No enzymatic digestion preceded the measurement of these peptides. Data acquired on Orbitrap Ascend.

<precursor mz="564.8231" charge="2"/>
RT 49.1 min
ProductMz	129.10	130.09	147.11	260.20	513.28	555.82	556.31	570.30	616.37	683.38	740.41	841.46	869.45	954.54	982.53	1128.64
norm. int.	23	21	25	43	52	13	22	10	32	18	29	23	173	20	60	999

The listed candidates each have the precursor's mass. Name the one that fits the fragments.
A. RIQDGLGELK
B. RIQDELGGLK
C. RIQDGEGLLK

A, that is, RIQDGLGELK. Tally of matched b and y ions: 9 for A, 6 for B and 7 for C.

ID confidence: secure
Labelled peaks:
1128.64  p
869.45  b_8
982.53  b_9
513.28  b_4
260.20  y_2
616.37  y_6
740.41  b_7
147.11  y_1
841.46  a_8
129.10  y_1-H2O
556.31  p-NH3^2+
130.09  y_1-NH3
954.54  a_9
683.38  b_6
555.82  p-H2O^2+
570.30  b_5